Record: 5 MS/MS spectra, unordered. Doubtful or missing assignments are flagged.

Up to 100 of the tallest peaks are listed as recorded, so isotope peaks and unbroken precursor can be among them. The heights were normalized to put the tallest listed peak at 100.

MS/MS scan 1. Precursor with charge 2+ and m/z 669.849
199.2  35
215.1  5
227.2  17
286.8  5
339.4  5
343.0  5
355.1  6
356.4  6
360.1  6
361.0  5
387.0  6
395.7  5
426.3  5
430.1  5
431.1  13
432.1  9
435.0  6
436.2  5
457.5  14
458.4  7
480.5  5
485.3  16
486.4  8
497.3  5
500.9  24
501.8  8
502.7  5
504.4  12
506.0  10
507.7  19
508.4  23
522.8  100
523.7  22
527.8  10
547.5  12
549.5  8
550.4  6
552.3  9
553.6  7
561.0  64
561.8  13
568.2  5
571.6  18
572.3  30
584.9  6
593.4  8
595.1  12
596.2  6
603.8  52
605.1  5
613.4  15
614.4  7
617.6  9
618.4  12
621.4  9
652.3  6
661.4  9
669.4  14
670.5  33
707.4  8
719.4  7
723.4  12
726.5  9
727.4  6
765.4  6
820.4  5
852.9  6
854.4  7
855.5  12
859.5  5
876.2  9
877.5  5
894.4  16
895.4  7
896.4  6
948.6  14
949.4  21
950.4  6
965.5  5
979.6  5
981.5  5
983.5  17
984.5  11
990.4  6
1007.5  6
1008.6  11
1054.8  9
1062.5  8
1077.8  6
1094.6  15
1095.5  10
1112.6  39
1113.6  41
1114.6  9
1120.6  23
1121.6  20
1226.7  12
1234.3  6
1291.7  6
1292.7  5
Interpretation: LLEEQLQHEIS (confidence 99%)
Modified residues: none
Chemical formula: C58H95N15O21
Order not fixed by the main ion series: E4-E9
Ions assigned:
199.2,a(2)+
227.2,b(2)+
356.4,b(3)+
485.3,b(4)+ or y(4)+
561.0,b(9)++
613.4,y(5)+ or b(5)+
617.6,b(10)++
726.5,y(6)+ or b(6)+
965.5,y(8)-H2O+
983.5,y(8)+
984.5,y(8)+ M+1
1094.6,y(9)-H2O+
1095.5,y(9)-H2O+ M+1
1112.6,y(9)+
1120.6,b(9)+
1121.6,b(9)+ M+1

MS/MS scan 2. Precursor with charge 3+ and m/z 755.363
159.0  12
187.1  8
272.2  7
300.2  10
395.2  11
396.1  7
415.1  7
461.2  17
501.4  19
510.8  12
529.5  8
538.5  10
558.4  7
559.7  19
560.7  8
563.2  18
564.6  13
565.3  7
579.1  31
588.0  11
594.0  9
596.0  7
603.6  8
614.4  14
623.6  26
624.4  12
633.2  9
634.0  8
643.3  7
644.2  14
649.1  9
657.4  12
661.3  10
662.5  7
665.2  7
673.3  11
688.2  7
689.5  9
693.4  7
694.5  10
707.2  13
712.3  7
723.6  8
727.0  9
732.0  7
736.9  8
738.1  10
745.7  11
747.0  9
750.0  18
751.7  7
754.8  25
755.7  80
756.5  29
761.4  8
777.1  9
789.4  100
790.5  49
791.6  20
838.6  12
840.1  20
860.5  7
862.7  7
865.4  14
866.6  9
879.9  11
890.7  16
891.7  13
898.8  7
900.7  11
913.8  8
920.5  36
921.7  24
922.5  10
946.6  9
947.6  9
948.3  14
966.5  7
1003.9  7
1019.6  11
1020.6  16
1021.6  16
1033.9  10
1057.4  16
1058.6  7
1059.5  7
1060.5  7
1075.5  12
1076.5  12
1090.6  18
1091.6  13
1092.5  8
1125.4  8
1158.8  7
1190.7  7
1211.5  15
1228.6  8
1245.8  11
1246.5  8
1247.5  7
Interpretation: SVISEQSEQSVAVMPEPSMTK (confidence 99%)
Modified residues: none
Chemical formula: C94H158N24O36S2
Order not fixed by the main ion series: S1-V2, S4-Q6, S7-E8, Q9-S10, P15-E16, P17-K21
Ions assigned:
187.1,b(2)+
272.2,a(3)+
300.2,b(3)+
529.5,b(10)-H2O++
538.5,b(10)++
563.2,y(5)+
579.1,b(11)-H2O++
588.0,b(11)++
614.4,b(12)-H2O++
623.6,b(12)++
644.2,b(6)+
789.4,y(7)+
790.5,y(7)+ M+1
860.5,b(8)+
920.5,y(8)+
1019.6,y(9)+
1075.5,b(10)+
1090.6,y(10)+
1091.6,y(10)+ M+1
1245.8,b(12)+

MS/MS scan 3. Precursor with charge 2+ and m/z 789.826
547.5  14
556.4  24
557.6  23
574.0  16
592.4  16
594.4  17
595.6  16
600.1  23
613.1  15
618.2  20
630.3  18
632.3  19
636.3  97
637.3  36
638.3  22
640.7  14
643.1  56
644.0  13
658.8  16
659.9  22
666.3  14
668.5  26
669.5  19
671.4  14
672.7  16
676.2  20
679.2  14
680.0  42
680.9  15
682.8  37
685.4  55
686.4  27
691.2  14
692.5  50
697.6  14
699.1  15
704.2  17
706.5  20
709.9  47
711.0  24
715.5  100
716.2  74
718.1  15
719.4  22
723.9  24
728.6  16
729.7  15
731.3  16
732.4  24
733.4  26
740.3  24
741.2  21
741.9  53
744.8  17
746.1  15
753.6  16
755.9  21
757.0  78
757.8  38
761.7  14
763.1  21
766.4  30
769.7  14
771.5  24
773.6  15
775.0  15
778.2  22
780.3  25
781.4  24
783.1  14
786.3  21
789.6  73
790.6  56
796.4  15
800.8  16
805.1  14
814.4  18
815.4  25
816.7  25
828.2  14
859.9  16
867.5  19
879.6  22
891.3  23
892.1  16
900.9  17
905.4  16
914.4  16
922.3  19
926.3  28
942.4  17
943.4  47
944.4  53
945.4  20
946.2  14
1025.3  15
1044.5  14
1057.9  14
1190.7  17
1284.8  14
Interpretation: unidentified

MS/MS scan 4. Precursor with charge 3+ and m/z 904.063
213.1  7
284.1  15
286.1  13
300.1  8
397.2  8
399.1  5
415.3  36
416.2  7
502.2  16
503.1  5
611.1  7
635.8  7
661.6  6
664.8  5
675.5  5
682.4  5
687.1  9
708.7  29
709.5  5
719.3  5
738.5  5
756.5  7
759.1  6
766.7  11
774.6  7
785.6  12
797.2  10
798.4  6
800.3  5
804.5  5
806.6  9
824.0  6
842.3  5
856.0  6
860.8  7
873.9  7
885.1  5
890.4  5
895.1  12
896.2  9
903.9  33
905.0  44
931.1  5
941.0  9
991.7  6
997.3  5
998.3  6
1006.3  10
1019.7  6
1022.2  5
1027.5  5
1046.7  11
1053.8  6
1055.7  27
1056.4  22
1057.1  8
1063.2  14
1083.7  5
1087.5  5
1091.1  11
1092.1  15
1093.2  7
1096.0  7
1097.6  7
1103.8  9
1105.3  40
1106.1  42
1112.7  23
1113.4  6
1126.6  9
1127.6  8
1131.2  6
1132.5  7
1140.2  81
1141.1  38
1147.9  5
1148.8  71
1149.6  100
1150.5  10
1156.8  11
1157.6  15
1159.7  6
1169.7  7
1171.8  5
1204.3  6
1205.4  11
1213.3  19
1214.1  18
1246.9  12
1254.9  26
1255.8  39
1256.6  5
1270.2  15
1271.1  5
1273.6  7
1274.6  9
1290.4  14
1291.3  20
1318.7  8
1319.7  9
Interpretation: TALLESDEHTC(cam)PTC(cam)HQNDVSPDAL (confidence 99%)
Modified residues: carbamidomethylation on C11 and carbamidomethylation on C14
Chemical formula: C110H172N32O44S2
Order not fixed by the main ion series: T1-L3, S6-T10, C11-T13, C14-Q16, N17-D18, P21-D22
Ions assigned:
286.1,b(3)+
397.2,y(4)-H2O+
415.3,y(4)+
416.2,y(4)+ M+1
502.2,y(5)+
503.1,y(5)+ M+1
941.0,b(16)++
1046.7,b(18)-H2O++
1055.7,b(18)++
1092.1,y(19)++
1097.6,b(10)+
1105.3,b(19)++
1148.8,b(20)++
1156.8,y(20)++
1213.3,y(21)++
1254.9,b(22)++
1255.8,y(11)+
1290.4,b(23)++

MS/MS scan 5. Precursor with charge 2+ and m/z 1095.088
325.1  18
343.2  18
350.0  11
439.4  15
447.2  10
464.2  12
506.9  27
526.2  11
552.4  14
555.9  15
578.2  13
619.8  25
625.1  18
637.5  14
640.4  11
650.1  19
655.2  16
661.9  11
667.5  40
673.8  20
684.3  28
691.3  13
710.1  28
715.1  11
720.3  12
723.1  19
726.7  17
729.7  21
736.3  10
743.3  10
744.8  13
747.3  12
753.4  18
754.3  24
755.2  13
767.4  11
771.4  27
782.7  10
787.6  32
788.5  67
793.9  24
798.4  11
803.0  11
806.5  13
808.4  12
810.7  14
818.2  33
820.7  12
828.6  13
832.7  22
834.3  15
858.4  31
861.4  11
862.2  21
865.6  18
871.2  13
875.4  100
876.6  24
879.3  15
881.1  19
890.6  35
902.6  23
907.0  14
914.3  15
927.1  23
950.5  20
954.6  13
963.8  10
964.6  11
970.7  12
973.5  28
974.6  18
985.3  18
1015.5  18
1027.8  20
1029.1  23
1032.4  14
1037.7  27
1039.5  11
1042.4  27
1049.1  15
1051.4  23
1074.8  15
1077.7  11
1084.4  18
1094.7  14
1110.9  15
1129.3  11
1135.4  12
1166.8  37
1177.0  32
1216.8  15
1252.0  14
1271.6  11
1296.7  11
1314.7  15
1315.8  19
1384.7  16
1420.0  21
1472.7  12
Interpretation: QITIIDSPSFIVSPLNSSSAL (confidence 90%)
Modified residues: none
Chemical formula: C98H161N23O33
Order not fixed by the main ion series: Q1-T3, I4-D6, P8-V12, S17-L21
Ions assigned:
325.1,b(3)-H2O+
343.2,b(3)+
464.2,y(5)+
552.4,b(5)-NH3+
578.2,y(6)+
667.5,b(6)-NH3+
684.3,b(6)+
691.3,y(7)+
753.4,b(7)-H2O+
754.3,b(7)-NH3+
755.2,b(7)-NH3+ M+1
771.4,b(7)+
788.5,y(8)+
858.4,y(9)-NH3+
875.4,y(9)+
876.6,y(9)+ M+1
1296.7,b(12)-H2O+
1314.7,b(12)+
1384.7,b(13)-NH3+

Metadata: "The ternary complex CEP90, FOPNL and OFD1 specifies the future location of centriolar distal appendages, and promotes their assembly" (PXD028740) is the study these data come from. In terms of species, the sample is from Homo sapiens. Sample conditions: strain: HEK293 Flp-In T-REx; material: centrosome-nucleus complexes; extract: streptavidin pull-down (BioID). Digestion of the proteins employed trypsin. Tandem mass spectra were obtained on Orbitrap Fusion by means of CID fragmentation. MS2 resolution: low (0.5 m/z tolerance).